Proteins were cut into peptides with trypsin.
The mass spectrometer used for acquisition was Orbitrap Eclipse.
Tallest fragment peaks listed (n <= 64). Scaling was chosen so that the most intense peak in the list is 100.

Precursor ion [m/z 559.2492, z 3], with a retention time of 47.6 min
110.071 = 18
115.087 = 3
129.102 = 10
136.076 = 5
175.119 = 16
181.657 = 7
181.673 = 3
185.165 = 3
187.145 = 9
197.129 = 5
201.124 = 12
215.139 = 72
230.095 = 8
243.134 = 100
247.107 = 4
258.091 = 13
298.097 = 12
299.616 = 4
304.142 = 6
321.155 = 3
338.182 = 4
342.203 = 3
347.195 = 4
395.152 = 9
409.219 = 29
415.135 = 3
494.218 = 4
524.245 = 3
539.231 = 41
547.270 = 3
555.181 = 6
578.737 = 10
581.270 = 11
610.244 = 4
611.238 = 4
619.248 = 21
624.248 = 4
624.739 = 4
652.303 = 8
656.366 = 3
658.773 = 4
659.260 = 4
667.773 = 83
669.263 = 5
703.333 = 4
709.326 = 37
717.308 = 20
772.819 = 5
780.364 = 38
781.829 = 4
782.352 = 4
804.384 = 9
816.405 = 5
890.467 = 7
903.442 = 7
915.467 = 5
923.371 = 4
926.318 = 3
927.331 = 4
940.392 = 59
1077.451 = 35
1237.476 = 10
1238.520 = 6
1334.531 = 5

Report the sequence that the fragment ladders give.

The precursor's neutral mass is 1674.726 Da, given m/z 559.2492 and charge 3+.

From the C-terminus, the y series, with water plus one proton (19.018) as its origin:
y1 175.119: +156.101 = R
y2 338.182: +163.063 = Y
y3 409.219: +71.037 = A
y4 524.245: +115.026 = D
y5 581.270: +57.025 = G
y6 652.303: +71.033 = A
y7 709.326: +57.023 = G
y8 780.364: +71.038 = A
y9 940.392: +160.028 = C(+57.02)
y10 1077.451: +137.059 = H
y11 1237.476: +160.025 = C(+57.02)
y12 1334.531: +97.055 = P
The whole peptide (MH+) lies 341.20 above the last y ion, matching a gap, not read here

Start at 1.007 (a proton) and follow the b series from the N-terminus:
b2 243.134: +242.127 = a gap that may be E + L/I, or K + N (this step gives no order)
b3 342.203: +99.069 = V

Putting the steps together: (242.127 Da)VPC[Carbamidomethyl]HC[Carbamidomethyl]AGAGDAYR. This is not a full sequence.

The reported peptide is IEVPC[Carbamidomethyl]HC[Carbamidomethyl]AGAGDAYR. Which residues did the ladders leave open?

IE accounts for the 242.127 gap (calc. 242.127).
The whole peptide comes to 1674.724 Da, against 1674.726 measured.

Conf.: firm
Annotation: Imm-H at 110.07, Imm-Y at 136.08, y1 at 175.12, int VP at 197.13, a2 at 215.14, int PC[Carbamidomethyl]-CO at 230.10, b2 at 243.13, int PC[Carbamidomethyl] at 258.09, int C[Carbamidomethyl]H at 298.10, y2-NH3 at 321.16, y2 at 338.18, b3 at 342.20, int PC[Carbamidomethyl]H at 395.15, y3 at 409.22, int VPC[Carbamidomethyl]H at 494.22, y4 at 524.25, y10^2 at 539.23, int PC[Carbamidomethyl]HC[Carbamidomethyl] at 555.18, y5 at 581.27, y11-H2O^2 at 610.24, y11^2 at 619.25, y6 at 652.30, y12-H2O^2 at 658.77, y12-NH3^2 at 659.26, y12^2 at 667.77, y7 at 709.33, y13^2 at 717.31, y14-H2O^2 at 772.82, y8 at 780.36, y14^2 at 781.83, y9-NH3 at 923.37, y9 at 940.39, y10 at 1077.45, y11 at 1237.48, y12 at 1334.53